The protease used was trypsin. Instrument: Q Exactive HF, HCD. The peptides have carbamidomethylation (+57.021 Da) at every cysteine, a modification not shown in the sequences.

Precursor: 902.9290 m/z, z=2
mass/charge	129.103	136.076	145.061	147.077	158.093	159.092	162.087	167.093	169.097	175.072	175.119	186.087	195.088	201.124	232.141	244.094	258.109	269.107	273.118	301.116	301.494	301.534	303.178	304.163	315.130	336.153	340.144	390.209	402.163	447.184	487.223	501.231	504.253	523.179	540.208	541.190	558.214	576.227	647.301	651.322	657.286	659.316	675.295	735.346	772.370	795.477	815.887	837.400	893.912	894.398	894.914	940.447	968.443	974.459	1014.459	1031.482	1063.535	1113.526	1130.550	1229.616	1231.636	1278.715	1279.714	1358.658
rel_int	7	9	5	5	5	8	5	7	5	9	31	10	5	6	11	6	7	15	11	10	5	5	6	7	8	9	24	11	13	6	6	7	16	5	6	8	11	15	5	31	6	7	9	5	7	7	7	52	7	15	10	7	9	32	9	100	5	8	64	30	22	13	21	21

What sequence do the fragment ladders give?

Charge 2+ and m/z 902.9290 put the neutral mass of the precursor at 1803.843 Da.

y ladder (C-terminus first), start = water + proton (19.018):
y1 175.119: +156.101 = R
y2 303.178: +128.059 = Q
y3 390.209: +87.031 = S
y4 504.253: +114.044 = N
y5 651.322: +147.069 = F
y6 837.400: +186.078 = W
y7 974.459: +137.059 = H
y8 1031.482: +57.023 = G
y9 1130.550: +99.068 = V
y10 1229.616: +99.066 = V
y11 1358.658: +129.042 = E
Between the last y ion and the whole peptide (MH+): 446.19 = a gap of unknown composition

Here is the b series, read from the N-terminus and starting from a proton (1.007):
b2 175.072: +174.065 = perhaps S + S
b? 447.184: +272.112 = a gap of unknown composition
b? 576.227: +129.043 = E
b? 675.295: +99.068 = V
b? 968.443: +293.148 = perhaps H + R (order unknown)

Reading, N- to C-terminus: [174.065][272.112]EVVGHWFNSQR (unresolved stretches are given as masses).

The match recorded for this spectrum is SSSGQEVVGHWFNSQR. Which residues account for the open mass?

The gap of 174.065 is SS, calculated 174.064.
The gap of 272.112 is SGQ, calculated 272.112.
Whole peptide: calculated 1803.829 Da, measured 1803.843.

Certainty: very likely
Ions assigned:
  175.119 y(1)
  303.178 y(2)
  390.209 y(3)
  504.253 y(4)
  651.322 y(5)
  837.400 y(6)
  974.459 y(7)
  1031.482 y(8)
  1130.550 y(9)
  1229.616 y(10)
  1358.658 y(11)
  772.370 y(13)^2
  815.887 y(14)^2
  175.072 b(2)
  447.184 b(5)
  576.227 b(6)
  675.295 b(7)
  968.443 b(10)
  158.093 y(1)-17
  487.223 y(4)-17
  1014.459 y(8)-17
  1113.526 y(9)-17
  735.346 y(12)-17^2
  244.094 b(3)-18
  301.116 b(4)-18
  558.214 b(6)-18
  657.286 b(7)-18
  147.077 a(2)
  647.301 a(7)
  940.447 a(10)
  893.912 precursor-18^2
  145.061 internal-SG
  167.093 internal-GH-28
  186.087 internal-GQ
  195.088 internal-GH
  258.109 internal-QE
  273.118 internal-SGQ
  315.130 internal-GQE
  402.163 internal-SGQE
  159.092 immonium W